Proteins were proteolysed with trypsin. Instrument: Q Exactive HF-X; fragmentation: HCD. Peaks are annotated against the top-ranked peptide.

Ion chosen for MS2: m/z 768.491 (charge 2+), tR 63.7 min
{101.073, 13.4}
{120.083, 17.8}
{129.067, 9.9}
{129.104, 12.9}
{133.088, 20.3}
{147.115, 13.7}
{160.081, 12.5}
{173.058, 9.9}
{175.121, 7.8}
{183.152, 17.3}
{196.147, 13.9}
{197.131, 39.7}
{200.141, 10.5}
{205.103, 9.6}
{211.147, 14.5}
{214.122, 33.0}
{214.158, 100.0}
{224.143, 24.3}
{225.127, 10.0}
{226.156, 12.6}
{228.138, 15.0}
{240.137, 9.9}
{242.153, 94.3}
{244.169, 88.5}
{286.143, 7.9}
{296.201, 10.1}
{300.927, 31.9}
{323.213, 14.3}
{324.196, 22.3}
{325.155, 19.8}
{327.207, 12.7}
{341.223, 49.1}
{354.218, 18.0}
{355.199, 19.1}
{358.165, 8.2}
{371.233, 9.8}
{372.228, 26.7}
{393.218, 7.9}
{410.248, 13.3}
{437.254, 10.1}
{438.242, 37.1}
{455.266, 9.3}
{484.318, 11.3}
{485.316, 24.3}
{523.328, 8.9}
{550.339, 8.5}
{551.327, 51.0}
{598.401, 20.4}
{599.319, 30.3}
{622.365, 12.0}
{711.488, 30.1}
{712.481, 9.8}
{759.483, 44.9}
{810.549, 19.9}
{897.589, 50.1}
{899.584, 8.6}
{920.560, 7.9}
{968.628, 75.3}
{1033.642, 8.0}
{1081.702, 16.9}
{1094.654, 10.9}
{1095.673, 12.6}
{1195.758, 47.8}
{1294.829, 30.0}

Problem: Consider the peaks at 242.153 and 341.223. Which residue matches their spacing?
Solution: That is a gap of 99.070, so it matches valine (V) (residue mass 99.068).

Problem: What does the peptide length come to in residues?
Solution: A total of 14 residues.

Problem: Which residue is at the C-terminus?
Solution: Residue: lysine (K).

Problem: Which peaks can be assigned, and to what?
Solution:
a2 214.158
b2 242.153
y2 244.169
y9 968.628
b5-NH3 551.327
y8 897.589
b3 341.223
y11 1195.758
precursor-H2O²⁺ 759.483
b4-NH3 438.242
VN internal 214.122
y6 711.488
y12 1294.829
y3 372.228
y4 485.316
b2-H2O 224.143
b3-NH3 324.196
y5 598.401
y7 810.549
y3-NH3 355.199
y3-H2O 354.218
NL internal 228.138
b3-H2O 323.213
y1 147.115
a1 101.073
y1-H2O 129.104
LVN internal 327.207
y2-H2O 226.156
b6-NH3 622.365
NL-CO internal 200.141
b4-H2O 437.254
b2-NH3 225.127
LASV internal 371.233
b4 455.266
b5-H2O 550.339

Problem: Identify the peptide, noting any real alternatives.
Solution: QLVNLASVLILQPK, probability 99%

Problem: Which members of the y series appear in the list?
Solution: y1, y2, y3, y4, y5, y6, y7, y8, y9, y11 and y12.

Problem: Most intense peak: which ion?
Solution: mz=214.158; ion=a2; description=the first 2 residues (QL), charge 1+, minus CO

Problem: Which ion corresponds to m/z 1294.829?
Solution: m/z 1294.829 is assigned as y12, that is, the last 12 residues (VNLASVLILQPK), charge 1+.